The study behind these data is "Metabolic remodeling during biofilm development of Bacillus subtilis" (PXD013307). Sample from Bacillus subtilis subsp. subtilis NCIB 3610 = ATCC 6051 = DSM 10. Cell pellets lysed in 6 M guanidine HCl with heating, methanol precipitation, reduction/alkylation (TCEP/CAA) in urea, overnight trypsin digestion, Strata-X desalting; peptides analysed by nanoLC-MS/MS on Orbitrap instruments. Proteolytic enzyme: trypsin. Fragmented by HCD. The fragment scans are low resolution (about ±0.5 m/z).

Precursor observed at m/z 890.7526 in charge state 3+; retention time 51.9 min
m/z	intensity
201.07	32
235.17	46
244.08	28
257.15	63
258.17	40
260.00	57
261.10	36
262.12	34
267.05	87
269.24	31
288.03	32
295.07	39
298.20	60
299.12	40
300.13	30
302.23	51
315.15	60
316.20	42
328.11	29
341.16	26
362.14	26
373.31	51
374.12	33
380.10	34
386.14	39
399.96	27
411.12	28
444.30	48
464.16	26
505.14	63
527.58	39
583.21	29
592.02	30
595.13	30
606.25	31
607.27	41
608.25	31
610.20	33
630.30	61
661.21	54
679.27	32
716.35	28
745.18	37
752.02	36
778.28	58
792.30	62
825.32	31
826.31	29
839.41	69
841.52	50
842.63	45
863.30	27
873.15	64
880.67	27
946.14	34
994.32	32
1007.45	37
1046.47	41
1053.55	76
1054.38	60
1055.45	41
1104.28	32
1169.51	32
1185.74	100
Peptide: AVMYDTVIQHGDGDDPDSFYALIK (prob. 0.99)
Calculated monoisotopic mass: 2669.2319 Da
Precursor mass error: +1.5 ppm
Explained intensity: 21%
Bond coverage: 11 of 23
Source protein: Chitosanase (csn, O07921)
Location: 173-196
Neutral mass: 2669.236 Da
Fragment matches: y(3) +LIK 373.31; y(4) +A 444.30; y(5) +Y 607.27; y(7) +SF 841.52; y(9) +PD 1053.55; y(15) 2+ 825.32; y(17) 2+ +IQ 946.14; y(19) 2+ +TV 1046.47; b(3) +AVM 302.23; b(6) 2+ +YDT 341.16; b(14) 2+ 752.02; y(16)-H2O 2+ 880.67; y(9) iso1 1054.38